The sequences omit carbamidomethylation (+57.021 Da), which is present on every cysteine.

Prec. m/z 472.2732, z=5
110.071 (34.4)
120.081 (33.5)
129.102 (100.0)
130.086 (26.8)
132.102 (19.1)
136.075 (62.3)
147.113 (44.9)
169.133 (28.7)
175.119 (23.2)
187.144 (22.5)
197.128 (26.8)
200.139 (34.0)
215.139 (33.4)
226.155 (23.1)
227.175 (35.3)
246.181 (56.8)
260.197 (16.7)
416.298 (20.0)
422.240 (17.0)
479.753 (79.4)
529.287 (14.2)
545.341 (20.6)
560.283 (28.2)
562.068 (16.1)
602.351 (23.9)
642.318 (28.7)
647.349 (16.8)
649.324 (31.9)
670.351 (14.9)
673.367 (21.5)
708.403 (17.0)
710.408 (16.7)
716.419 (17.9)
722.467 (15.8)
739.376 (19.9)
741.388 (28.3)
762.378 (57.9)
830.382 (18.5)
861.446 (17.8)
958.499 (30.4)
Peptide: LKRPLNLPKPFESEYELKR
Confidence in the match: fairly confident, 90%
Alternatives: nothing close
Modifications: none; Molecular formula: C109H177N29O29; Theoretical neutral mass: 2356.3267 Da; Intensity explained: 22%; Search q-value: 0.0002; Residues the ladder does not order: L1-N6, L7-K9, P10-E14, L17-K18
Fragment annotation: imm(Y) 136.075; y(3)-17(2+) 200.139; imm(F) 120.081; y(10)(2+) 649.324; y(1) 175.119; y(4) 545.341; y(3) 416.298; y(5) 708.403; b(6) 722.467

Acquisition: The peptides result from digestion with trypsin. Precursors were fragmented using HCD; instrument: Orbitrap Exploris 480.